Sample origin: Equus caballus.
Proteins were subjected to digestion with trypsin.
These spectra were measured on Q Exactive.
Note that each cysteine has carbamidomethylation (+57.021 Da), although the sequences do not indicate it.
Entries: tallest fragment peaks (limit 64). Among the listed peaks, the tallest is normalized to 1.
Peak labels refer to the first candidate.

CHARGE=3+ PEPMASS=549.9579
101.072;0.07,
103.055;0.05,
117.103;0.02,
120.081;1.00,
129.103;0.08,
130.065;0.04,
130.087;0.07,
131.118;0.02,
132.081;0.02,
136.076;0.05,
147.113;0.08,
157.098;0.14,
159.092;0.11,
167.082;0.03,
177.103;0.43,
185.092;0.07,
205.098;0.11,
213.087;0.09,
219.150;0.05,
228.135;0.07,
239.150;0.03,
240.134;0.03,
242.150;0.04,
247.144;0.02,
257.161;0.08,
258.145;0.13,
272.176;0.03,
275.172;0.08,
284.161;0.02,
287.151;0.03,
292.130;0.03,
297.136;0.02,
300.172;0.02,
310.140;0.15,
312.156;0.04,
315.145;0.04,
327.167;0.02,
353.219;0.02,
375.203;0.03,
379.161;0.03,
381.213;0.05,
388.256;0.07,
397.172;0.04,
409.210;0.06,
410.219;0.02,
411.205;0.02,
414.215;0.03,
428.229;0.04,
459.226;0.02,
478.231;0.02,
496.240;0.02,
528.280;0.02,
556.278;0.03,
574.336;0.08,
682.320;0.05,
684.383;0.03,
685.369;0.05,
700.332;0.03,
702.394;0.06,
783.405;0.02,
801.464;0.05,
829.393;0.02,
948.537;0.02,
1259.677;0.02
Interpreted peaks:
m/z 120.08: imm F
m/z 177.10: a2
m/z 310.14: internal PPD
m/z 157.10: internal SP-CO
m/z 258.15: y2-NH3
m/z 159.09: imm W
m/z 205.10: b2
m/z 213.09: internal PD
m/z 129.10: y1-H2O
m/z 275.17: y2
m/z 147.11: y1
m/z 574.34: y4
m/z 257.16: y2-H2O
m/z 101.07: imm Q
m/z 185.09: internal SP
m/z 130.09: y1-NH3
m/z 228.14: internal VQ
m/z 388.26: y3
m/z 702.39: y5
m/z 409.21: internal PPDV
m/z 219.15: internal VF-CO
m/z 682.32: b7-H2O
m/z 685.37: y5-NH3
m/z 801.46: y6
m/z 428.23: internal QWL
m/z 242.15: internal LQ
m/z 312.16: internal PDV
m/z 397.17: internal SPPD
m/z 315.15: internal QW
m/z 556.28: internal PPDVF
m/z 272.18: internal WL-CO
m/z 292.13: b3
m/z 700.33: b7
m/z 375.20: internal FVQ
m/z 287.15: internal QW-CO
m/z 414.22: internal VQW
m/z 167.08: internal SP-H2O
m/z 829.39: b8-H2O
m/z 948.54: y7
m/z 1259.68: y10
m/z 247.14: internal VF
m/z 300.17: internal WL
m/z 459.23: internal PDVF
Candidates: {"GFSPPDVFVQWLQK": "99%"}
Modified residues: none
Calculated monoisotopic mass: 1646.8457 Da
Precursor mass error: +3.8 ppm
Share of listed intensity explained: 87%
Bond coverage: 10 of 13
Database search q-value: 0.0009
Protein match: Ig mu chain C region (IGHM, A0A3Q2H908)
Position in protein: 482-495
Neutral mass: 1646.852 Da
Order not shown by the fragments: G1-F2, P5-V7